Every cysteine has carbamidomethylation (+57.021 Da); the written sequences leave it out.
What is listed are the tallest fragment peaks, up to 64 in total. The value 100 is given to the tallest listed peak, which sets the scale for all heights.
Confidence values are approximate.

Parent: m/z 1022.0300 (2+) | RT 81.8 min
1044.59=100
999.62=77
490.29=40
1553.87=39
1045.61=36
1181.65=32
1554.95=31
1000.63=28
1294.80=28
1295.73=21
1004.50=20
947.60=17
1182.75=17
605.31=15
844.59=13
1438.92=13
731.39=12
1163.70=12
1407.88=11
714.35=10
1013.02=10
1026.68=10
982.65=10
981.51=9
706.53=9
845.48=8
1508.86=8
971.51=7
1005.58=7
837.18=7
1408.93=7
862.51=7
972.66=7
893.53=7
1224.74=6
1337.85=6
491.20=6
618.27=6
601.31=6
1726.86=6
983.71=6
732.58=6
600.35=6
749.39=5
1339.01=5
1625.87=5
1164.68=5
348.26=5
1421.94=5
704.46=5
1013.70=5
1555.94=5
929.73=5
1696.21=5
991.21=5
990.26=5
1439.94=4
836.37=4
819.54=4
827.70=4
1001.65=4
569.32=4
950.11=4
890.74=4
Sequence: SGLNYTILHPGALTN[Deamidated]AAGSGK, 0.98
Monoisotopic mass: 2042.0433 Da
Precursor error: +1.1 ppm
Intensity explained: 82%
Cleavages seen: 13 of 20
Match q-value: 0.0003
Taxon: Staphylococcus aureus
Peak assignments: 348.26 -> y4, 490.29 -> y6, 605.31 -> y7, 706.53 -> y8, 819.54 -> y9, 947.60 -> y11, 1044.59 -> y12, 1181.65 -> y13, 1294.80 -> y14, 1407.88 -> y15, 704.46 -> y15++, 1508.86 -> y16, 893.53 -> y18++, 950.11 -> y19++, 749.39 -> b7, 862.51 -> b8, 999.62 -> b9, 1224.74 -> b12, 1337.85 -> b13, 1438.92 -> b14, 1553.87 -> b15, 1026.68 -> y12-H2O, 1163.70 -> y13-H2O, 618.27 -> b6-H2O, 731.39 -> b7-H2O, 844.59 -> b8-H2O, 981.51 -> b9-H2O, 982.65 -> b9-NH3, 1421.94 -> b14-NH3, 1013.02 -> parent-H2O++, 491.20 -> y6 13C, 983.71 -> b9-NH3 13C, 1000.63 -> b9 13C, 1045.61 -> y12 13C, 1182.75 -> y13 13C, 1295.73 -> y14 13C, 1339.01 -> b13 13C, 1408.93 -> y15 13C, 1439.94 -> b14 13C, 1554.95 -> b15 13C

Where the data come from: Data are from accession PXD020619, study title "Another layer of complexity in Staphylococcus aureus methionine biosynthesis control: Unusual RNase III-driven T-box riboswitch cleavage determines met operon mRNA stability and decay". The biological source of the sample is Staphylococcus aureus subsp. aureus str. Newman. Conditions of this sample: strain: Newman; material: cells; medium: chemically defined medium without methionine; treatment: methionine addition after methionine deprivation; dose: 10 mM methionine; time: 240 min after methionine addition; method: Orbitrap Elite, label-free. The digestion used trypsin. Fragmentation type: CID. Fragments were measured at unit resolution, so match them within 0.5 m/z.